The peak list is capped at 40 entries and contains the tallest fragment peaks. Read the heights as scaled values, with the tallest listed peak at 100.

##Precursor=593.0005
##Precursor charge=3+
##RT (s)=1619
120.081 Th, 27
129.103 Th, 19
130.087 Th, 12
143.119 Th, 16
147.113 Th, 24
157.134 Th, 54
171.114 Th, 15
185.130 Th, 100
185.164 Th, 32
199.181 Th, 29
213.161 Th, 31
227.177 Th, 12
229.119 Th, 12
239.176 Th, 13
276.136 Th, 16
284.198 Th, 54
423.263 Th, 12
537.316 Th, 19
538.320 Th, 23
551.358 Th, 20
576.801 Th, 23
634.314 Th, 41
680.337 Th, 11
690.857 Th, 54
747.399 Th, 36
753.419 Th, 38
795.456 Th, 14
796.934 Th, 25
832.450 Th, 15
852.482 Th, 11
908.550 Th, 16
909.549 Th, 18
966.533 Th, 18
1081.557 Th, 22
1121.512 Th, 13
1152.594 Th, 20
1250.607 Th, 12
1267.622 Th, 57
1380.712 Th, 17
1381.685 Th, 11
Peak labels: y1-H2O 129.103, y1-NH3 130.087, internal AV-CO 143.119, y1 147.113, a2 157.134, internal AV 171.114, b2 185.130, internal VL-CO 185.164, internal LI-CO 199.181, internal VL 213.161, internal LI 227.177, internal ID 229.119, b3 284.198, y3 423.263, y4 551.358, y10++ 576.801, y11++ 634.314, y12++ 690.857, y13++ 747.399, y6 753.419, y14++ 796.934, y15++ 832.450, y7 852.482, y8 966.533, y9 1081.557, y10 1152.594, y11-NH3 1250.607, y11 1267.622, y12 1380.712
Sequence: IAVLIDADNVSDKYIK
Posterior probability: 0.99
Precursor error: +7.2 ppm | Explained intensity: 82% | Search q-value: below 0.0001 | Source protein: Maebl (DEACI_1944, A0A8S0WQ07) | Taxon: Acididesulfobacillus acetoxydans | Order taken from the database: S11-D12, Y14-I15

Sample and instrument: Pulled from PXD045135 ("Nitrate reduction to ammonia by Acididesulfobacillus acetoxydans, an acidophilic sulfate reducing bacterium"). The material is from Acididesulfobacillus acetoxydans. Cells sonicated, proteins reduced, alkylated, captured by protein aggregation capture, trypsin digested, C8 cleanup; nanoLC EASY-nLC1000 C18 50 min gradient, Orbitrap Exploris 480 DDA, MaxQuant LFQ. Sample conditions: strain: DSM 29876; material: cells; medium: anoxic basal medium with glycerol and yeast extract; time: mid-exponential phase; treatment: nitrate as electron acceptor (20 mM nitrate). Digestion enzyme: trypsin. Precursors were fragmented using HCD; instrument: Orbitrap Exploris 480.